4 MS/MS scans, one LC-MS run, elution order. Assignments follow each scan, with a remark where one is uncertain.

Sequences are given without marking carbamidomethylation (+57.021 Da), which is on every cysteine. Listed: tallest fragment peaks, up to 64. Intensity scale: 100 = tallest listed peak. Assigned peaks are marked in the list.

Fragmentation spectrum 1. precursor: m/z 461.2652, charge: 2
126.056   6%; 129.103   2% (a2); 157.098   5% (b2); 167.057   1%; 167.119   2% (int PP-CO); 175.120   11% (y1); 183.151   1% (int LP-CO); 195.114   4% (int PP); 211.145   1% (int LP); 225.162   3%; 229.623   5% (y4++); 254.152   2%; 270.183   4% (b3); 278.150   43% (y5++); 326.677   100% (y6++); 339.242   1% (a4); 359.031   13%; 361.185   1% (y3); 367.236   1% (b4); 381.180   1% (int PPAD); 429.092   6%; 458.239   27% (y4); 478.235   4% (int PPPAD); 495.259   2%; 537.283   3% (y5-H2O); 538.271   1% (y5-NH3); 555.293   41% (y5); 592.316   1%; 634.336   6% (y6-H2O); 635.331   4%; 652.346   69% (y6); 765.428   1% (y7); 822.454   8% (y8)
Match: VGLPPPADR (confident, 99%)
PTMs: none
Calculated mass: 920.5080 Da
Bonds covered: 7 of 8
Species: Homo sapiens
Observed mass: 920.516 Da

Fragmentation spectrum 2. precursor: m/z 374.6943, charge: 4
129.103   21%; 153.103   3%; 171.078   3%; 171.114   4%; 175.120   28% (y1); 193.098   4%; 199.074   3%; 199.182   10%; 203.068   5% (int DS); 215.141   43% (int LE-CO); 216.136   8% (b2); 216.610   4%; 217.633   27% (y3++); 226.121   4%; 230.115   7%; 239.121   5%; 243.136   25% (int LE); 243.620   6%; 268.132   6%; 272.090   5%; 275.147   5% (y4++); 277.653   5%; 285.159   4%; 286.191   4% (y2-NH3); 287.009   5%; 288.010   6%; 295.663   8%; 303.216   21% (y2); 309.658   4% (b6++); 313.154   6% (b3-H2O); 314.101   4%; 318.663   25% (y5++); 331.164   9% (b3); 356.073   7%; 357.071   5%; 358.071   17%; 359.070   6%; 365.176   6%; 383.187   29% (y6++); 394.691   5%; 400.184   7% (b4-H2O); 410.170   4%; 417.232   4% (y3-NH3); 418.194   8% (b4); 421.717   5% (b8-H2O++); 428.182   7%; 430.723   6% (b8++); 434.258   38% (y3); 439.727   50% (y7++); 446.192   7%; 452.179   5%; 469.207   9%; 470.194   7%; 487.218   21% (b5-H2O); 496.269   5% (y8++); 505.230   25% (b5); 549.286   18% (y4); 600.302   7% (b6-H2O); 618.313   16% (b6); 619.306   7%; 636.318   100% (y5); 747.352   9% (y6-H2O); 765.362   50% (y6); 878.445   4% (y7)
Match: SKDSSLLESDMKR (confident, 99%)
PTMs: none
Calculated mass: 1494.7348 Da
Bonds covered: 11 of 12
Species: Homo sapiens
Observed mass: 1494.748 Da

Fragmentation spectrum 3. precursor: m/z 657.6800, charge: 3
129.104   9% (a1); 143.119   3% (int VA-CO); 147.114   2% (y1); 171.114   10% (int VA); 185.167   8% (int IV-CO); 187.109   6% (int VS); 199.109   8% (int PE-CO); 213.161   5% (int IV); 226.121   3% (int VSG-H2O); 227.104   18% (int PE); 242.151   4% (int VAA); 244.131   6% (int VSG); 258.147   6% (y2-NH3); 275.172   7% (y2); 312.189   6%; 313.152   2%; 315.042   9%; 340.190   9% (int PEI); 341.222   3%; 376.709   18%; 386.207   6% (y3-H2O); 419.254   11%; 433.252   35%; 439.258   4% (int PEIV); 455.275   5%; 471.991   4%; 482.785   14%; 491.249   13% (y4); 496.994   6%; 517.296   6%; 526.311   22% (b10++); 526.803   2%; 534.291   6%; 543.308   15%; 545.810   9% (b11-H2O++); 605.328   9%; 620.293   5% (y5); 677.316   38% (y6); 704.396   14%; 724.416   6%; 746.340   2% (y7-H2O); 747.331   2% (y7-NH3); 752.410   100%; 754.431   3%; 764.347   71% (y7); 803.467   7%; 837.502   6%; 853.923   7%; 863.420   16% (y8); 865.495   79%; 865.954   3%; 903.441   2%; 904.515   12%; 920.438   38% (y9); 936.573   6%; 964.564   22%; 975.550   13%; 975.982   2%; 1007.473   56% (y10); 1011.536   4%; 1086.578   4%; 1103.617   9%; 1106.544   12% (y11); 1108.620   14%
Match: [Carbamyl]-LKVAAPEIVSGVSGESEQK (leaning, 70%); LK[Carbamyl]VAAPEIVSGVSGESEQK (doubtful, 20%)
Too few site-determining ions to place the modification firmly.
Species: Homo sapiens
Observed mass: 1970.018 Da

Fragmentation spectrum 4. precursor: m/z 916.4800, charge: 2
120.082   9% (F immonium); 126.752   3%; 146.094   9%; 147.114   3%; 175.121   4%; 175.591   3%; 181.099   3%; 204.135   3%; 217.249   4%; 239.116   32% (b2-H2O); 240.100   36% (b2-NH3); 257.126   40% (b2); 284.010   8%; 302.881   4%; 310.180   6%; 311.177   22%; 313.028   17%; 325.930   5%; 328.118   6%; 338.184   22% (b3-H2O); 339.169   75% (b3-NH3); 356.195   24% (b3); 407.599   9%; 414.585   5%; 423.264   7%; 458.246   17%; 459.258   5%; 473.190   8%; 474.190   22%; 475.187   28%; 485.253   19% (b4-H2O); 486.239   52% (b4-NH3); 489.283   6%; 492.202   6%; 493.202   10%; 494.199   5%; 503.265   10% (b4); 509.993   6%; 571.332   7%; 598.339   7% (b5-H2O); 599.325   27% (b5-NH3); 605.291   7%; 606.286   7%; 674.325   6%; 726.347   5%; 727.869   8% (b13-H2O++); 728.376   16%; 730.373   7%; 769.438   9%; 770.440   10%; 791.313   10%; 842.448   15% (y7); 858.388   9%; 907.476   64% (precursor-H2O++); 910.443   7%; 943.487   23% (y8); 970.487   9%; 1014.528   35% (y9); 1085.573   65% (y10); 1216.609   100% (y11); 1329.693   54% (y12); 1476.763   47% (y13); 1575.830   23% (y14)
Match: QQVFIMAATNRPDIID (confident, 99%)
PTMs: none
Calculated mass: 1830.9298 Da
Bonds covered: 8 of 15
Species: Homo sapiens
Observed mass: 1830.945 Da

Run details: The biological source of the sample is Homo sapiens. The technique used to fragment the peptides was HCD.